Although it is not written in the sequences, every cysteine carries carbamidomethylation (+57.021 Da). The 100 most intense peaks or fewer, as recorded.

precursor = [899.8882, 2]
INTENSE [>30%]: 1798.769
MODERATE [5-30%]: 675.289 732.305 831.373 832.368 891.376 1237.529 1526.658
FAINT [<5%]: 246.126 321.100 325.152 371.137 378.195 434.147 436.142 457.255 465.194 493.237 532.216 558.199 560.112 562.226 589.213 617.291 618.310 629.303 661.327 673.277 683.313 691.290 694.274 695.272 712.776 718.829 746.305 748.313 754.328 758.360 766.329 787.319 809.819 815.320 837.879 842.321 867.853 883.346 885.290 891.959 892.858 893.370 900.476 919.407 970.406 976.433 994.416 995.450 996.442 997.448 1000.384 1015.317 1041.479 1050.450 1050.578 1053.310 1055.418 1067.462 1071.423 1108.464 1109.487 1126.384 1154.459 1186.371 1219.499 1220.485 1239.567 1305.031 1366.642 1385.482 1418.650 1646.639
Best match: CICKENYVGPNCER
Reliability: high, 99%
Next best: none in contention
PTMs: only the fixed ones
Molecular formula: C72H115N23O25S3
Calculated monoisotopic mass: 1797.7597 Da
Precursor error: +1.2 ppm
Explained intensity: 58%
Bonds covered: 7 of 13
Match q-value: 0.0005
Protein: Laminin subunit alpha-4 (Lama4, P97927)
Protein positions: 155-168
Neutral mass: 1797.762 Da
Order not fixed by the main ion series: C1-C3, N6-Y7, P10-C12, E13-R14
Peak identities: prec = 1798.769, y6 = 732.305, prec-NH3++ = 891.376, y10 = 1237.529, y7 = 831.373, y5 = 675.289, b5 = 691.290, y11++ = 683.313, b6-H2O = 787.319, y12-H2O++ = 754.328, a2 = 246.126, internal CKEN = 532.216, b8-NH3 = 1050.450, y10-NH3 = 1220.485, b12++ = 748.313, b5-H2O = 673.277, y9 = 1108.464, b3 = 434.147, y8-H2O = 976.433, y10-H2O = 1219.499, b8 = 1067.462

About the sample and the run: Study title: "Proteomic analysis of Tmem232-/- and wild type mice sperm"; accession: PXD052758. Species: Mus musculus. For digestion, trypsin was used. Mass spectrometer: timsTOF Pro. These are deconvoluted peaks, so an ion of higher charge, the precursor included, can appear at its 1+ m/z.